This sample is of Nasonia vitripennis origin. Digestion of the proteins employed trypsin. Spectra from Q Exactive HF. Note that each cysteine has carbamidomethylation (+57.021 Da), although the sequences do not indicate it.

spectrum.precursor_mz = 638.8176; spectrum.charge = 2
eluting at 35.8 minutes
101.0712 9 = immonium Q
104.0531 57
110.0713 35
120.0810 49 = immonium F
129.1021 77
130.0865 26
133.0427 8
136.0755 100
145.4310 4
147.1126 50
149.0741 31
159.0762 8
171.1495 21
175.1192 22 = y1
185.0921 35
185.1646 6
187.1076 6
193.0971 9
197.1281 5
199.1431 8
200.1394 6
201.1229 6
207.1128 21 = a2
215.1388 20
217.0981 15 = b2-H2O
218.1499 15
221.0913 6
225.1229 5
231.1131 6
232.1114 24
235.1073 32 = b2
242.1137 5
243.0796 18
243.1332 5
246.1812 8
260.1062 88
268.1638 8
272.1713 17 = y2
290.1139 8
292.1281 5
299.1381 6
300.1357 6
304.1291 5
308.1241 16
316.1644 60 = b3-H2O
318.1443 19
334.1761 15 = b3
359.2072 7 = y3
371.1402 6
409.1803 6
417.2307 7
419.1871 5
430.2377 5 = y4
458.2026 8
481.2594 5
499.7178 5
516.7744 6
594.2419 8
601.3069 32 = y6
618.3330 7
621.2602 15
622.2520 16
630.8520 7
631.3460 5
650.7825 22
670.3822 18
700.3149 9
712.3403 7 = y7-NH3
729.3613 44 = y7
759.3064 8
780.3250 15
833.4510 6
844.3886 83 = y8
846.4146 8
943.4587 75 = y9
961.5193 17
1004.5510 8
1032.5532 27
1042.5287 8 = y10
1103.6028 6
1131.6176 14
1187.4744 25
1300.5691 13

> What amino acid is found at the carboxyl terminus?
R (arginine).

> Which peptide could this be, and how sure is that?
1. FSVVDQGNASPR, 0.99

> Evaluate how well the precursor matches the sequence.
m/z (calc) = 638.8177; error = -0.1 ppm.

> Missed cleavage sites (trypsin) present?
Zero.

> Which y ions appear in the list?
y1, y2, y3, y4, y6, y7, y8, y9 and y10.

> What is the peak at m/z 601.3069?
The peak at m/z 601.3069 comes from y6, that is, the last 6 residues (GNASPR), charge 1+.